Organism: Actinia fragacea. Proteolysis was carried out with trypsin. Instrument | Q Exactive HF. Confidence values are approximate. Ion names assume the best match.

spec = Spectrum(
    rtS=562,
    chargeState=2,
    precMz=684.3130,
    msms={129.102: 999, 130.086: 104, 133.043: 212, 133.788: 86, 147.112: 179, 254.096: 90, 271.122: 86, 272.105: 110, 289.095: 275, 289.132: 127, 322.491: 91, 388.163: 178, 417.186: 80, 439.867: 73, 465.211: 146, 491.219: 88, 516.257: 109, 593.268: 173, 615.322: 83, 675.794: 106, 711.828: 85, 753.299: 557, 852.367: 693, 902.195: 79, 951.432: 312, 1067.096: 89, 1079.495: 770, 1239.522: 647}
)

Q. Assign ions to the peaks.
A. y1-H2O at 129.102, y11 at 1079.495, y8 at 852.367, y12 at 1239.522, y7 at 753.299, y9 at 951.432, int C[+57.0215]GA at 289.095, immonium C(cam) at 133.043, y1 at 147.112, int C[+57.0215]GAV at 388.163, y6 at 593.268, y4 at 465.211, b2 at 289.132, b2-NH3 at 272.105, b5 at 516.257, precursor-NH3 2+ at 675.794, y1-NH3 at 130.086, b2-H2O at 271.122, b6 at 615.322, b4 at 417.186

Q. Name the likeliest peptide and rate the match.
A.
- KC[+57.0215]GAVVC[+57.0215]GAC[+57.0215]SAK (99%)

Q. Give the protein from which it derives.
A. Pleckstrin homology domain-containing family F member 2-like (LOC116304452, A0A6P8ISZ8, Actinia tenebrosa), residues 177 to 189.

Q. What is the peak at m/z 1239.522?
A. The ion at m/z 1239.522 is y12, corresponding to the last 12 residues (CGAVVCGACSAK), charge 1+.

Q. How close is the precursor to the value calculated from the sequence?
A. The m/z should be 684.3151 in theory, so the error is -3.0 ppm.